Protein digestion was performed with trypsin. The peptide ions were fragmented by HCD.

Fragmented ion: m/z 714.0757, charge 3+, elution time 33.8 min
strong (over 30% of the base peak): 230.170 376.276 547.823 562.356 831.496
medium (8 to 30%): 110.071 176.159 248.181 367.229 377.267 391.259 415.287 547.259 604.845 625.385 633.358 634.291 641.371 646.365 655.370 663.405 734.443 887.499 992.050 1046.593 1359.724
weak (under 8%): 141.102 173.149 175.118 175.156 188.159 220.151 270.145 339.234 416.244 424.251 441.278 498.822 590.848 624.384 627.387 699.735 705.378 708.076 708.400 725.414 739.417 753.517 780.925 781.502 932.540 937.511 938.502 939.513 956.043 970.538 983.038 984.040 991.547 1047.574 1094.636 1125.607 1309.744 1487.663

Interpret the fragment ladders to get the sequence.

Precursor (3+) at m/z 714.0757: neutral mass 2139.205 Da.

y series, read from the C-terminus, starting from water plus a proton (19.018):
y1 376.276: +357.258 = K(+229.16)
y2 562.356: +186.080 = W
y3 663.405: +101.049 = T
y4 734.443: +71.038 = A
y5 831.496: +97.053 = P
y6 932.540: +101.044 = T
y7 1046.593: +114.053 = N
y(n) 1359.724: +313.131 = a gap, left open
Whole peptide (MH+) minus the last y ion: 780.49 = a gap, left open

b ladder as read from the N-terminus, with a proton (1.007) as the base:
b1 367.229: +366.222 = H with the terminal +229.16
b2 424.251: +57.022 = G
b3 781.502: +357.251 = K(+229.16)
b(n) 1094.636: +313.134 = a gap, left open
b(n) 1309.744: +215.108 = a gap that fits N + T, or Q + S (order open)

Combined: [+229.1629]-HGK[+229.1629][gap 313.134]NTPATWK[+229.1629]. These steps give only the mass of each gap.

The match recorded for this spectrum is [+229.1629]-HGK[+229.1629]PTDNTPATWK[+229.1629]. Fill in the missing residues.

- PTD: calculated 313.127, observed 313.134
Calculated mass 2139.205 Da; observed 2139.205 Da.

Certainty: very high, 99%
Fragment assignments: {"immonium H": 110.071, "whole tag": 230.170, "internal-TPA": 270.145, "a1": 339.234, "b1": 367.229, "y1": 376.276, "b3^2+": 391.259, "internal-GK[+229.1629]": 415.287, "b2": 424.251, "b6^2+": 547.823, "y2": 562.356, "b7^2+": 604.845, "b8^2+": 655.370, "y3": 663.405, "precursor-18^3+": 708.076, "precursor-17^3+": 708.400, "y4": 734.443, "b10^2+": 739.417, "a3": 753.517, "b11-18^2+": 780.925, "b3": 781.502, "y5": 831.496, "y12^2+": 887.499, "y6": 932.540, "y7": 1046.593, "b6": 1094.636, "b8": 1309.744, "y10": 1359.724}